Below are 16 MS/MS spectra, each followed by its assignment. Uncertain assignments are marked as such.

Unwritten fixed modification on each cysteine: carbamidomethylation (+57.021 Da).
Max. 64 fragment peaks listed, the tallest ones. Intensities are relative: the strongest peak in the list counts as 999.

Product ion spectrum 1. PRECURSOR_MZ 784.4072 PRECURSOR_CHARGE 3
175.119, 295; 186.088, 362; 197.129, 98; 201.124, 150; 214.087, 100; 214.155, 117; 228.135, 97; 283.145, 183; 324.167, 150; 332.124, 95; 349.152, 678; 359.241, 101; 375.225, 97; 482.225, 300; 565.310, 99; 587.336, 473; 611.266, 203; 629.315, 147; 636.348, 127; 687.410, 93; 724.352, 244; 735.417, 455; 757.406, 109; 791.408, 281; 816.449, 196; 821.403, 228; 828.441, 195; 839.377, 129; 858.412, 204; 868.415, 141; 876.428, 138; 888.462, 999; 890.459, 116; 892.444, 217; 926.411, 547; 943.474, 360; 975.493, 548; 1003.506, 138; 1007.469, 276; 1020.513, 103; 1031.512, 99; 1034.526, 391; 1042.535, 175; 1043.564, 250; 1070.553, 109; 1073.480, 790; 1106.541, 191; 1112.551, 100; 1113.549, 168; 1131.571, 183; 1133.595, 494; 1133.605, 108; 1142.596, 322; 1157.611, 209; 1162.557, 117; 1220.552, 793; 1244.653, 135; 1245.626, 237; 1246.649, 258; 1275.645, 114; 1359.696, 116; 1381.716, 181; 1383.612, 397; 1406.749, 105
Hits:
1. QLADAGHTVVGVDLSPSMVDLAR [0.90]
What each peak is: 175.119: y1 | 214.155: a2 | 359.241: y3 | 482.225: b5-NH3 | 791.408: y7 | 876.428: b9-NH3 | 888.462: y8 | 975.493: y9 | 1131.571: b12-NH3 | 1245.626: b13-H2O | 1359.696: y13

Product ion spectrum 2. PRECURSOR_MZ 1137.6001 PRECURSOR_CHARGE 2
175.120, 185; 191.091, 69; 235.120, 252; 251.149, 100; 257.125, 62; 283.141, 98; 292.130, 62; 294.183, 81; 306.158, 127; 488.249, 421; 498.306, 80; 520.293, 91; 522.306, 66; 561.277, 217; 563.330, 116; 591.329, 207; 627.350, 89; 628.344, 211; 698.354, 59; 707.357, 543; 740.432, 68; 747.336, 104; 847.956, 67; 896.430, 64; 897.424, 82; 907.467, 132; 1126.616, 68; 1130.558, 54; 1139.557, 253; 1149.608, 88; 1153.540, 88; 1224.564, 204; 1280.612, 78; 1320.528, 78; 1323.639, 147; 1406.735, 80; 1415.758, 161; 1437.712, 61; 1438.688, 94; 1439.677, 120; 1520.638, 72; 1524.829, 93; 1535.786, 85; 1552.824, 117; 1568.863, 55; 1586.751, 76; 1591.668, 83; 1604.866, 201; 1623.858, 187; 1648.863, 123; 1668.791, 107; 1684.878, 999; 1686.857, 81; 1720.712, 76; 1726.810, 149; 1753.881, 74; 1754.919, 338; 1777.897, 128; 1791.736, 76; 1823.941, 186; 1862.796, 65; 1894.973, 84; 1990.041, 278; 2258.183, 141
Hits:
1. TALPHAPAQLEMLALEQAVDR [0.60]
What each peak is: 175.120: y1 | 520.293: b5 | 563.330: a6 | 591.329: b6 | 1754.919: y16

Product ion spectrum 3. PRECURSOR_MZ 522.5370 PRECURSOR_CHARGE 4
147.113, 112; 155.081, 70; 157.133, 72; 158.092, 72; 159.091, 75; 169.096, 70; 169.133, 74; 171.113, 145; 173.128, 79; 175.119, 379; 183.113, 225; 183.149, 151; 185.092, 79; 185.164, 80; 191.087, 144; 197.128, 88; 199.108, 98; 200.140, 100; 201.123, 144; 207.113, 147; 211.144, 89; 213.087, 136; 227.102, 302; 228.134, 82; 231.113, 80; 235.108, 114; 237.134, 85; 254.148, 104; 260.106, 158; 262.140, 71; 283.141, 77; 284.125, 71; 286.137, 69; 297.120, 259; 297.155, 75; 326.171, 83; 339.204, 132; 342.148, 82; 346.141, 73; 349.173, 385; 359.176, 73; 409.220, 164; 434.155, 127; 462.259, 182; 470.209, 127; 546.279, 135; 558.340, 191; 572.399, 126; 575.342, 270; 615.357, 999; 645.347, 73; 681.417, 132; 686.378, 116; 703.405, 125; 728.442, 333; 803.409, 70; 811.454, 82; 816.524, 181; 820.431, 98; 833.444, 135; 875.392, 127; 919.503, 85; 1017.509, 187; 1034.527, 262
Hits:
1. QVHLNLDVDPEVLGGVQVR [0.90]
What each peak is: 158.092: y1-NH3 | 175.119: y1 | 200.140: a2 | 228.134: b2 | 326.171: int. PEV | 558.340: y5 | 615.357: y6 | 728.442: y7 | 803.409: b7-NH3 | 820.431: b7 | 919.503: b8 | 1017.509: b9-NH3 | 1034.527: b9

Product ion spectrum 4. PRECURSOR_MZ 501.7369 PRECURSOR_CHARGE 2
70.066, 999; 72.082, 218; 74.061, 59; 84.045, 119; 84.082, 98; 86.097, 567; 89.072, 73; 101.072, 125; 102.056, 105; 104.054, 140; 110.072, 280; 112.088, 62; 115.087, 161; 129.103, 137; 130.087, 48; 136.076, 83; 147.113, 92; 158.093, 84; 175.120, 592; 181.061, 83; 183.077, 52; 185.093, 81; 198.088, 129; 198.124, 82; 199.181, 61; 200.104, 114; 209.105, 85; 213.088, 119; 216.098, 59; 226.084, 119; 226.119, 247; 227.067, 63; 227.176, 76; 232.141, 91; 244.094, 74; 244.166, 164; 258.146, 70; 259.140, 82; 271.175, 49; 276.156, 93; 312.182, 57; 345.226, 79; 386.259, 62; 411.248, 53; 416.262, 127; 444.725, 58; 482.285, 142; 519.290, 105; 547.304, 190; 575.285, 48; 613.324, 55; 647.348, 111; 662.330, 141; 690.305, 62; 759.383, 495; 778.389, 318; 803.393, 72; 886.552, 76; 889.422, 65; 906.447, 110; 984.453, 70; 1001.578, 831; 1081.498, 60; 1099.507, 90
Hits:
1. QDPDMAGLR [0.99]
What each peak is: 70.066: imm(P) | 84.045: imm(Q-NH3) | 86.097: imm(L/I) | 101.072: a1 | 104.054: imm(M) | 112.088: imm(R-NH3) | 158.093: y1-NH3 | 175.120: y1 | 185.093: int. DP-CO | 213.088: int. DP | 216.098: a2 | 226.084: b2-H2O | 227.067: b2-NH3 | 244.094: b2 | 271.175: y2-NH3 | 345.226: y3 | 416.262: y4 | 547.304: y5 | 662.330: y6 | 759.383: y7

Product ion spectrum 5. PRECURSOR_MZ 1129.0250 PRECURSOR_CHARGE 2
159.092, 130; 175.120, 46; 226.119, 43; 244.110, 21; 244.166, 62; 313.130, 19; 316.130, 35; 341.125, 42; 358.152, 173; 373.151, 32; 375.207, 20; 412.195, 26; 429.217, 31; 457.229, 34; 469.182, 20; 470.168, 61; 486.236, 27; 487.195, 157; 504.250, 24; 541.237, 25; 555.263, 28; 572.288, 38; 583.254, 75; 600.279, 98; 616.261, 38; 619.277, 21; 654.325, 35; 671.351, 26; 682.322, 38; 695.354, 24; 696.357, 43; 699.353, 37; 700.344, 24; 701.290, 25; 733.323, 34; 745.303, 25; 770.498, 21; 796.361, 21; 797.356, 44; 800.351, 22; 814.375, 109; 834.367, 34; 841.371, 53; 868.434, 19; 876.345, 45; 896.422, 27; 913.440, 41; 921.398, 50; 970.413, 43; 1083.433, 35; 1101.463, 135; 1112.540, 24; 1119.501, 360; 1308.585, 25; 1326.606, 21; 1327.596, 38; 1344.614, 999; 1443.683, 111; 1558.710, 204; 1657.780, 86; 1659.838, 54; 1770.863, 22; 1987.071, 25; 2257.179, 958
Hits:
1. NGWELVDVPQPTSTNDEMPK [0.99]
What each peak is: 159.092: imm(W) | 226.119: int. PQ | 244.110: int. GW | 244.166: y2 | 316.130: int. WE | 341.125: b3-NH3 | 358.152: b3 | 373.151: int. GWE | 375.207: y3 | 429.217: int. WEL | 457.229: int. ELVD | 469.182: b4-H2O | 470.168: b4-NH3 | 486.236: y4-H2O | 487.195: b4 | 504.250: y4 | 572.288: a5 | 583.254: b5-NH3 | 600.279: b5 | 616.261: int. PTSTND | 619.277: y5 | 671.351: a6 | 682.322: b6-NH3 | 699.353: b6 | 733.323: y6 | 796.361: b7-H2O | 797.356: b7-NH3 | 814.375: b7 | 834.367: y7 | 896.422: b8-NH3 | 913.440: b8 | 921.398: y8 | 1119.501: y10 | 1326.606: y12-H2O | 1327.596: y12-NH3 | 1344.614: y12 | 1443.683: y13 | 1558.710: y14 | 1657.780: y15 | 1770.863: y16

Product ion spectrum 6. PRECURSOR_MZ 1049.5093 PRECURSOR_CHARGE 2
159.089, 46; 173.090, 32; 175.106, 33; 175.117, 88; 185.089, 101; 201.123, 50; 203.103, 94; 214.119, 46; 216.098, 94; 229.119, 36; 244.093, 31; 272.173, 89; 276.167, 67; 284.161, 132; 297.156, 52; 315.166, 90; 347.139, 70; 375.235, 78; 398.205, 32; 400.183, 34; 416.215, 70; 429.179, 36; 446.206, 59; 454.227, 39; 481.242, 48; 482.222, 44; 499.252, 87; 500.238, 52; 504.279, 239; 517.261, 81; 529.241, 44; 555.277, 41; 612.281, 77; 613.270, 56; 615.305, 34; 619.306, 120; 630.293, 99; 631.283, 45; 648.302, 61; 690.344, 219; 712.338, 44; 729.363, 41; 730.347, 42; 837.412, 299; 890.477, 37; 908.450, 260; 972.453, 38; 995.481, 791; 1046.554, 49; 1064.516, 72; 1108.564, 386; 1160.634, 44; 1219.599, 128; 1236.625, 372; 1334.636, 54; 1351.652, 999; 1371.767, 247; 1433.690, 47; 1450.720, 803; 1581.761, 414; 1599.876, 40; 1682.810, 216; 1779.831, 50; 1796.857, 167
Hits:
1. TTVNTMVDQLSAFADEVTR [0.95]
What each peak is: 175.106: a2 | 175.117: y1 | 201.123: int. TV | 203.103: b2 | 214.119: int. VN | 216.098: int. NT | 229.119: int. EV | 244.093: int. DQ | 276.167: y2 | 284.161: b3-H2O | 297.156: int. TVN-H2O | 315.166: int. TVN | 347.139: int. NTM | 375.235: y3 | 398.205: b4-H2O | 416.215: b4 | 446.206: int. VNTM | 499.252: b5-H2O | 500.238: b5-NH3 | 504.279: y4 | 517.261: b5 | 619.306: y5 | 630.293: b6-H2O | 631.283: b6-NH3 | 648.302: b6 | 690.344: y6 | 729.363: b7-H2O | 730.347: b7-NH3 | 837.412: y7 | 908.450: y8 | 972.453: b9-H2O | 995.481: y9 | 1108.564: y10 | 1219.599: y11-NH3 | 1236.625: y11 | 1334.636: y12-NH3 | 1351.652: y12 | 1433.690: y13-NH3 | 1450.720: y13 | 1581.761: y14 | 1682.810: y15 | 1779.831: y16-NH3 | 1796.857: y16

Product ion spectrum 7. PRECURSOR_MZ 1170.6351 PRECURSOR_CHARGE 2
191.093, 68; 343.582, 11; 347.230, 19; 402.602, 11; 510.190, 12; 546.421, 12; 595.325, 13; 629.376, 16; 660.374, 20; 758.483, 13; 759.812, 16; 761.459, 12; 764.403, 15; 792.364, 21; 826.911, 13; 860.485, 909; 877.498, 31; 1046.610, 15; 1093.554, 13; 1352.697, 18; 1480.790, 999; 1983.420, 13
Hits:
1. AGSDLLALAHHRTHGLDLSVTR [0.25]
What each peak is: 860.485: y8 | 1480.790: b14

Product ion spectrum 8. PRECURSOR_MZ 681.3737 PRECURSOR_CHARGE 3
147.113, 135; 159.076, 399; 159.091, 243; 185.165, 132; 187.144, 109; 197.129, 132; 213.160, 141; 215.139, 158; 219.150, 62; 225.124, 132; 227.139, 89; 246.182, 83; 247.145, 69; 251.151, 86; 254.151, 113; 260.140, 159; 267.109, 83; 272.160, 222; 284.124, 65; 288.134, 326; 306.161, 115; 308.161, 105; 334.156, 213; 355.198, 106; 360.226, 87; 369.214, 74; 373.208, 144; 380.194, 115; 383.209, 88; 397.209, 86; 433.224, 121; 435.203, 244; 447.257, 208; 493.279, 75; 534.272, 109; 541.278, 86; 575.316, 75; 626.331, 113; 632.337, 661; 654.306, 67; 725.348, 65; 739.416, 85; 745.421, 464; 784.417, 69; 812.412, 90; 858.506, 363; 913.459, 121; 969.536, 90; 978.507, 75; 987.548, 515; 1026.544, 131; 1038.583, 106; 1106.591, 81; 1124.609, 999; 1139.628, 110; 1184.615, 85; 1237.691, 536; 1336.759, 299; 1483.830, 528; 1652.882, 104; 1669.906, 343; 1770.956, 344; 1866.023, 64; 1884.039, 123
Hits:
1. SALTWFVLHELLGQSNVK [0.99]
What each peak is: 147.113: y1 | 159.076: b2 | 159.091: imm(W) | 185.165: int. VL-CO | 187.144: int. LT-CO | 197.129: int. LT-H2O | 213.160: int. VL | 215.139: int. LT | 219.150: int. FV-CO | 246.182: y2 | 247.145: int. FV | 251.151: int. LH | 254.151: b3-H2O | 260.140: int. TW-CO | 267.109: int. HE | 272.160: b3 | 288.134: int. TW | 306.161: int. WF-CO | 308.161: y6-NH3^2 | 334.156: int. WF | 355.198: b4-H2O | 360.226: y3 | 373.208: b4 | 380.194: int. LHE | 433.224: int. WFV | 435.203: int. TWF | 447.257: y4 | 493.279: int. LHEL | 534.272: int. TWFV | 541.278: b5-H2O | 575.316: y5 | 632.337: y6 | 745.421: y7 | 858.506: y8 | 969.536: y9-H2O | 987.548: y9 | 1106.591: y10-H2O | 1124.609: y10 | 1184.615: b10 | 1237.691: y11 | 1336.759: y12 | 1483.830: y13 | 1652.882: y14-NH3 | 1669.906: y14 | 1770.956: y15 | 1866.023: y16-H2O | 1884.039: y16

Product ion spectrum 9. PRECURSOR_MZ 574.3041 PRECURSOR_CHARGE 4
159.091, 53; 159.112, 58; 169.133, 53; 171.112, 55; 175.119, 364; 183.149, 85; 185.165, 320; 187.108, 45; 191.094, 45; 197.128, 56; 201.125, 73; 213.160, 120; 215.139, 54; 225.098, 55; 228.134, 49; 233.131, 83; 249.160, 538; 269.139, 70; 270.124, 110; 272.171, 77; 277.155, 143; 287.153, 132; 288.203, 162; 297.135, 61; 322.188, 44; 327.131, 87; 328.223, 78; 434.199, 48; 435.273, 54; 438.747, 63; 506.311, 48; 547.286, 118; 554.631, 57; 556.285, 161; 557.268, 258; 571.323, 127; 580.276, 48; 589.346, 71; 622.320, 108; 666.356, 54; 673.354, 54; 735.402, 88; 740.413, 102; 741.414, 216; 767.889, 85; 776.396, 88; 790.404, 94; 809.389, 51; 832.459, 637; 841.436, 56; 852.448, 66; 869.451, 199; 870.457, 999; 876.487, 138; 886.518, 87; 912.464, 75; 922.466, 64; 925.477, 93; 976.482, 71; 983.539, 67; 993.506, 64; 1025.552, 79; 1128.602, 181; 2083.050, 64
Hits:
1. IVAVGEHSIDLALADHM(ox)AFLR [0.90]
What each peak is: 175.119: y1 | 185.165: a2 | 213.160: b2 | 288.203: y2 | 435.273: y3 | 506.311: y4 | 589.346: y5-CH4SO | 790.404: y6 | 841.436: y7-CH4SO | 1025.552: y9-CH4SO

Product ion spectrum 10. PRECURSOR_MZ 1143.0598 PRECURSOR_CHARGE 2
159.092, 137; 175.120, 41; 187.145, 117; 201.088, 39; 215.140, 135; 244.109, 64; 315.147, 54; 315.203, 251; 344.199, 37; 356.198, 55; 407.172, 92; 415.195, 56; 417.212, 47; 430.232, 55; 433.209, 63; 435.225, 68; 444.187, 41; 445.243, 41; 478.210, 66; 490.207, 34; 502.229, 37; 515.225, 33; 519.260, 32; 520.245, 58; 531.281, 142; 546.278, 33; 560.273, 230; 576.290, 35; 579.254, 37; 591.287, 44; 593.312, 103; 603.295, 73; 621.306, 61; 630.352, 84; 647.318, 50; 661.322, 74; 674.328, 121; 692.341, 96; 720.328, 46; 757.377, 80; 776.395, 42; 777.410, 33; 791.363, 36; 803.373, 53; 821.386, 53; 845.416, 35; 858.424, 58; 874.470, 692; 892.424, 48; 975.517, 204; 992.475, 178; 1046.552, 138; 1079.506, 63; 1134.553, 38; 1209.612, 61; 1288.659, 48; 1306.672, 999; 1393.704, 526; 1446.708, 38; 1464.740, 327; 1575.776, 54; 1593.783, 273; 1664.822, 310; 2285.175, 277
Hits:
1. TLYGWAEASPYATPFVTDPAK [0.99]
What each peak is: 159.092: imm(W) | 187.145: a2 | 201.088: int. AE | 215.140: b2 | 244.109: int. GW | 315.147: int. GWA | 315.203: y3 | 344.199: int. PFV | 407.172: int. YGW | 417.212: b4-H2O | 430.232: y4 | 433.209: int. PYAT | 435.225: b4 | 444.187: int. GWAE | 445.243: int. TPFV | 478.210: int. YGWA | 531.281: y5 | 560.273: int. PFVTD | 593.312: a5 | 603.295: b5-H2O | 621.306: b5 | 630.352: y6 | 674.328: b6-H2O | 692.341: b6 | 777.410: y7 | 803.373: b7-H2O | 821.386: b7 | 874.470: y8 | 892.424: b8 | 975.517: y9 | 1046.552: y10 | 1134.553: precursor-NH3^2 | 1209.612: y11 | 1288.659: y12-H2O | 1306.672: y12 | 1393.704: y13 | 1464.740: y14 | 1575.776: y15-H2O | 1593.783: y15 | 1664.822: y16

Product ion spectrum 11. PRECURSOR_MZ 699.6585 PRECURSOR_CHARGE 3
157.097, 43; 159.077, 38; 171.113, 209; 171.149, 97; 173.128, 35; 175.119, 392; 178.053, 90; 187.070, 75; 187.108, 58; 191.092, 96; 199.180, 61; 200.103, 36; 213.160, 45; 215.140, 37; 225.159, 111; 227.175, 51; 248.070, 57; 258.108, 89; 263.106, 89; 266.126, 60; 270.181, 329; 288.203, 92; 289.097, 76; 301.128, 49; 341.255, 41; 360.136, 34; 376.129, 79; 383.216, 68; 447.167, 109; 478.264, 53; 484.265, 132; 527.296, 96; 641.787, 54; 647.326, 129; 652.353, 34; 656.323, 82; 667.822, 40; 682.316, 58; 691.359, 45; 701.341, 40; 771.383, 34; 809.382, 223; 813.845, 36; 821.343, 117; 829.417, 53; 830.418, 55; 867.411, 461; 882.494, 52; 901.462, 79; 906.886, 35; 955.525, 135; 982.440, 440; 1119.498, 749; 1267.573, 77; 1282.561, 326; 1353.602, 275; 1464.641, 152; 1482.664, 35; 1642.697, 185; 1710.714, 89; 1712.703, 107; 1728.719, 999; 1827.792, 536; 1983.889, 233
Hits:
1. LGVVSCQAYHDGYYTAHR [0.99]
What each peak is: 157.097: int. GV | 171.113: b2 | 175.119: y1 | 187.108: int. VS | 200.103: int. QA | 248.070: int. SC | 270.181: b3 | 289.097: int. CQ | 301.128: int. YH | 360.136: int. CQA | 376.129: int. SCQ | 383.216: y3 | 447.167: int. SCQA | 484.265: y4 | 641.787: y10^2 | 647.326: y5 | 821.343: y13^2 | 867.411: y7 | 982.440: y8 | 1119.498: y9 | 1282.561: y10 | 1353.602: y11 | 1464.641: y12-NH3 | 1710.714: y14-H2O | 1728.719: y14 | 1827.792: y15 | 1983.889: y17

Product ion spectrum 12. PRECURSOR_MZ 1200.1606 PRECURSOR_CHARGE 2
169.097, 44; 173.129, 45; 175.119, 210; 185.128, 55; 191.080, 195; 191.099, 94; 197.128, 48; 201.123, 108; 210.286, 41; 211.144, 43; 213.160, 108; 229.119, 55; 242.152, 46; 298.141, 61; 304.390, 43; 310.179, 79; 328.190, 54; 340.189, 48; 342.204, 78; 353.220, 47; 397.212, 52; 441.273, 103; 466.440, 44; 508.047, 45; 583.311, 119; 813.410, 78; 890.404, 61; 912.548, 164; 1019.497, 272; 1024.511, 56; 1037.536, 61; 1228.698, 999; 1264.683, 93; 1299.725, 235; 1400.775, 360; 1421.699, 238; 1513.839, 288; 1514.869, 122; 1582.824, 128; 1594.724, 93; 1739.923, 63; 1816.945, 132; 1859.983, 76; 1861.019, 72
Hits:
1. LVEVVSCVLTAPTAVTAVTELAR [0.90]
What each peak is: 169.097: int. AP | 173.129: int. VT-CO | 175.119: y1 | 185.128: int. LA | 201.123: int. VT | 213.160: b2 | 229.119: int. VE | 310.179: int. VEV-H2O | 328.190: int. VEV | 342.204: b3 | 441.273: b4 | 1228.698: y12 | 1299.725: y13 | 1400.775: y14 | 1513.839: y15 | 1859.983: y18

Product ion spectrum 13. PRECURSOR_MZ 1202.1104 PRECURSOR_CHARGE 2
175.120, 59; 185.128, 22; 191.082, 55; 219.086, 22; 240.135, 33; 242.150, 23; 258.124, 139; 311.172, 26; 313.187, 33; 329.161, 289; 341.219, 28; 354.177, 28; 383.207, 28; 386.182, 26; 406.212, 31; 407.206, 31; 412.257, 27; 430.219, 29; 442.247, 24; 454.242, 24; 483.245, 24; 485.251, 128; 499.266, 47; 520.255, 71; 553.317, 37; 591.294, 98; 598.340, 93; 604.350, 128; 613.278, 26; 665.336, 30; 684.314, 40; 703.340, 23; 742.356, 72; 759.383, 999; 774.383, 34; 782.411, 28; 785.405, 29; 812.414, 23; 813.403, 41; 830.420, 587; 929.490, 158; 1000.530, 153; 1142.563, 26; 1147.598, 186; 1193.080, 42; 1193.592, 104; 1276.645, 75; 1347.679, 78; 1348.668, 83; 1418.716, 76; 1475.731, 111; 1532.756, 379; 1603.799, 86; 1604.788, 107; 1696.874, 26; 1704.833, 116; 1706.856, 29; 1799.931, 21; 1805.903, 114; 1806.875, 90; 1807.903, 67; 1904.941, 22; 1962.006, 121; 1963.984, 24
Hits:
1. WAAIGVTTAGGAAEFAVAPAANCVK [0.99]
What each peak is: 185.128: int. AI | 240.135: int. APA | 242.150: int. AIG | 258.124: b2 | 311.172: int. APAA | 313.187: int. AAIG | 329.161: b3 | 341.219: int. AIGV | 354.177: int. PAAN | 406.212: y3 | 442.247: b4 | 499.266: b5 | 520.255: y4 | 591.294: y5 | 598.340: b6 | 613.278: int. PAANCV | 665.336: y13-H2O^2 | 742.356: y7-NH3 | 759.383: y7 | 813.403: y8-NH3 | 830.420: y8 | 929.490: y9 | 1000.530: y10 | 1147.598: y11 | 1193.592: precursor-NH3^2 | 1276.645: y12 | 1347.679: y13 | 1418.716: y14 | 1475.731: y15 | 1532.756: y16 | 1603.799: y17 | 1704.833: y18 | 1805.903: y19 | 1904.941: y20 | 1962.006: y21

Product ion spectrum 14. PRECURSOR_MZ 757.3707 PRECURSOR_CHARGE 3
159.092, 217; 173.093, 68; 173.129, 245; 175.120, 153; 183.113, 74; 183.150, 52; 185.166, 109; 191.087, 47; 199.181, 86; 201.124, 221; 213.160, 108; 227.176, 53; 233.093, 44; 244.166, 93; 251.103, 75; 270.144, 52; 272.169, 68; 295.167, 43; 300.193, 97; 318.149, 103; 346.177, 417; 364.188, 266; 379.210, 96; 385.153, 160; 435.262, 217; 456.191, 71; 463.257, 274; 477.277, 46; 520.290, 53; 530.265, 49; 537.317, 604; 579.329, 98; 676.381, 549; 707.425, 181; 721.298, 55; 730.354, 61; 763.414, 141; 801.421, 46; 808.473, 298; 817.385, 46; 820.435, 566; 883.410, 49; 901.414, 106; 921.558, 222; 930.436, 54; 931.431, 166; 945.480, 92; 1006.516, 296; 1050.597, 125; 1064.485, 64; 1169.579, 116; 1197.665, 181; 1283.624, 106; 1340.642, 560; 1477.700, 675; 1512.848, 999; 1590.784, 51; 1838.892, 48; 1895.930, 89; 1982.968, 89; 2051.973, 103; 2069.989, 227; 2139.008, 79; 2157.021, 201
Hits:
1. LSSSGTFIHGNYWGSPSIFGR [0.99]
What each peak is: 159.092: imm(W) | 173.129: a2 | 175.120: y1 | 183.113: b2-H2O | 201.124: b2 | 270.144: b3-H2O | 379.210: y3 | 579.329: y5 | 676.381: y6 | 730.354: y13-H2O^2 | 763.414: y7 | 820.435: y8 | 1006.516: y9 | 1169.579: y10 | 1283.624: y11 | 1340.642: y12 | 1477.700: y13 | 1590.784: y14 | 1838.892: y16 | 1895.930: y17 | 1982.968: y18 | 2051.973: y19-H2O | 2069.989: y19 | 2139.008: y20-H2O | 2157.021: y20

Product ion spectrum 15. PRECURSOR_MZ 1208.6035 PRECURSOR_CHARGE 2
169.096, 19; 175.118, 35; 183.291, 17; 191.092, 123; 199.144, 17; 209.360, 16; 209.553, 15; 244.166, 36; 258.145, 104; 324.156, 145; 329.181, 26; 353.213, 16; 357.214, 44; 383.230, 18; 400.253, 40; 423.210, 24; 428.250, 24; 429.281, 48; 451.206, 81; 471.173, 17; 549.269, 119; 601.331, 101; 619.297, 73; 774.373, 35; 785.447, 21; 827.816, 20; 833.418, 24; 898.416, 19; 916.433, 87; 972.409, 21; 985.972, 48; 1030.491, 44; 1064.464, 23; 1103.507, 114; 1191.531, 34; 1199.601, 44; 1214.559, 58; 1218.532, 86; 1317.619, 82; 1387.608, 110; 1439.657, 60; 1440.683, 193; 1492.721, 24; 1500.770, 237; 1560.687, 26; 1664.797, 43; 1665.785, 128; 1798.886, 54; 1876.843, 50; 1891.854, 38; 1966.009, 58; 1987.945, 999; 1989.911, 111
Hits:
1. HGAGGAPAPAEPPVTGPGNTAVATYR [0.60]
What each peak is: 175.118: y1 | 423.210: a6 | 451.206: b6 | 619.297: b8 | 898.416: b11-H2O | 916.433: b11 | 1199.601: precursor-H2O^2 | 1500.770: y15 | 1966.009: y20

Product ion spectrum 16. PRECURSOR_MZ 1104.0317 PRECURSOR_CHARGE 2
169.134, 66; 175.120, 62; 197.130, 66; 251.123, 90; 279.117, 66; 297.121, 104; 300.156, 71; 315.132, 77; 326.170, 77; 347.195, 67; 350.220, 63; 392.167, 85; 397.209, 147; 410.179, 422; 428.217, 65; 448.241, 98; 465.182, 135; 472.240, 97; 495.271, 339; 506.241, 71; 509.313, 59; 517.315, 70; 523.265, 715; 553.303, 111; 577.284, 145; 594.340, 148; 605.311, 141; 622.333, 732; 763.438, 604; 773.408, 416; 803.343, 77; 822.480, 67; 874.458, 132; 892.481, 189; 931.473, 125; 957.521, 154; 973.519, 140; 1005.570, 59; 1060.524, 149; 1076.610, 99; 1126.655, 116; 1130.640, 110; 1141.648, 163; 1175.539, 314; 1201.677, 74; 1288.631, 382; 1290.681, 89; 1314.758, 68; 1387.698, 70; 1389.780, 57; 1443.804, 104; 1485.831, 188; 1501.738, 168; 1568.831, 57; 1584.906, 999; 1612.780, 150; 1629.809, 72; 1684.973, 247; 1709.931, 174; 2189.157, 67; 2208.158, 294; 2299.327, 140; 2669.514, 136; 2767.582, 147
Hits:
1. FMGEIQNVIDEGTPVETAEK [0.99]
What each peak is: 251.123: a2 | 279.117: b2 | 300.156: int. GEI | 326.170: int. PVE | 347.195: y3 | 428.217: int. GEIQ | 448.241: y4 | 465.182: b4 | 577.284: y5 | 773.408: y7 | 803.343: b7-NH3 | 874.458: y8 | 931.473: y9 | 1060.524: y10 | 1175.539: y11 | 1288.631: y12 | 1387.698: y13 | 1501.738: y14 | 1612.780: b15-H2O | 1629.809: y15

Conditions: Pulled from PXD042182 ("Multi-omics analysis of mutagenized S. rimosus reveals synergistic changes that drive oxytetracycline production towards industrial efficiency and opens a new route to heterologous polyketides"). The sample under study is from Streptomyces rimosus subsp. rimosus. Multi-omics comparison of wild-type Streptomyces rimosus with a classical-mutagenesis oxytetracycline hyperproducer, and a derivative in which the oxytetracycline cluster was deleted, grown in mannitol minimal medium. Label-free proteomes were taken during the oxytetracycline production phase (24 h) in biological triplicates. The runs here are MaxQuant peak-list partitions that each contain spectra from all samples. The protein sample was treated with trypsin for digestion. The mass spectrometer used for acquisition was Q Exactive HF. Charge deconvolution was applied to those fragments whose charge was readable.